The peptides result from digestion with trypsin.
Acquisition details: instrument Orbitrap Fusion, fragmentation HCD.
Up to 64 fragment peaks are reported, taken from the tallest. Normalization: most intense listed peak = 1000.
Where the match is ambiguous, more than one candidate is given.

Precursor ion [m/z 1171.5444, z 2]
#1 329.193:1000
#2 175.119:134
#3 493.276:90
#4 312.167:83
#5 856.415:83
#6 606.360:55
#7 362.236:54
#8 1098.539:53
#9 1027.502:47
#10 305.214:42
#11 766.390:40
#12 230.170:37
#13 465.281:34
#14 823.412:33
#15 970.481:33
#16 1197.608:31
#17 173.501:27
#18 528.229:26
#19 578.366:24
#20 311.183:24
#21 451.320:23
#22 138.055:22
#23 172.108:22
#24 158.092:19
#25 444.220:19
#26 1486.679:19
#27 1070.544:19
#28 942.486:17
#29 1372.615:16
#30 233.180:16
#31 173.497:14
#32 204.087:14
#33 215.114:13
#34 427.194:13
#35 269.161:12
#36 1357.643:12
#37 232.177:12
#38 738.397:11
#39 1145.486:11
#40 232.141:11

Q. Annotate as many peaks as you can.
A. y_3 (329.193); y_1 (175.119); b_2 (493.276); y_3-NH3 (312.167); y_8 (856.415); b_3 (606.360); b_1 (362.236); b_8 (1098.539); b_7 (1027.502); tag ion (305.214); b_4 (766.390); a_2 (465.281); b_5 (823.412); b_6 (970.481); b_9 (1197.608); int(PSVED) (528.229); a_3 (578.366); y_3-H2O (311.183); y_1-NH3 (158.092); y_4 (444.220); b_11 (1486.679); a_8 (1070.544); a_6 (942.486); y_13 (1372.615); y_2-NH3 (215.114); y_4-NH3 (427.194); b_10 (1357.643); a_4 (738.397); y_10 (1145.486); y_2 (232.141)

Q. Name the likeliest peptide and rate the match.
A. [TMTpro]-GMLC[Carbamidomethyl]GFGAVC[Carbamidomethyl]EPSVEDPGR
Conf.: 0.99

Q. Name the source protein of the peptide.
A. Agrin (Agrn, P25304), residues 69 to 87.

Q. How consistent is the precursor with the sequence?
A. The calculated m/z equals 1171.5486; accordingly, the error equals -3.5 ppm.

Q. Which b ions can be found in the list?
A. b1, b2, b3, b4, b5, b6, b7, b8, b9, b10 and b11.